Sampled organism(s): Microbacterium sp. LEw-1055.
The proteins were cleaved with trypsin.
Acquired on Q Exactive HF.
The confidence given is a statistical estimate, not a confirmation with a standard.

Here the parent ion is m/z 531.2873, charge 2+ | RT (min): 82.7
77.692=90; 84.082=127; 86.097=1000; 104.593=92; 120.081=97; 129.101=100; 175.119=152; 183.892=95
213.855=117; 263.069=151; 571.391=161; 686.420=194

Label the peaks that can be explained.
[(175.119, "y1+"), (571.391, "y5+"), (686.420, "y6+"), (263.069, "b2+"), (86.097, "imm(L/I)")]

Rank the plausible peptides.
M[+15.9949]DIDLGLLR [secure, 99%]

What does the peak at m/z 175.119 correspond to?
The peak at m/z 175.119 is the ion y1+, which here means the last residue (R), charge 1+.

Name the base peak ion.
The peak at m/z 86.097 is imm(L/I): the immonium ion of leucine or isoleucine.

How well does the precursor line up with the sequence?
By calculation the m/z is 531.2866, which means an error of +1.3 ppm.

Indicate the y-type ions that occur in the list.
y1, y5 and y6.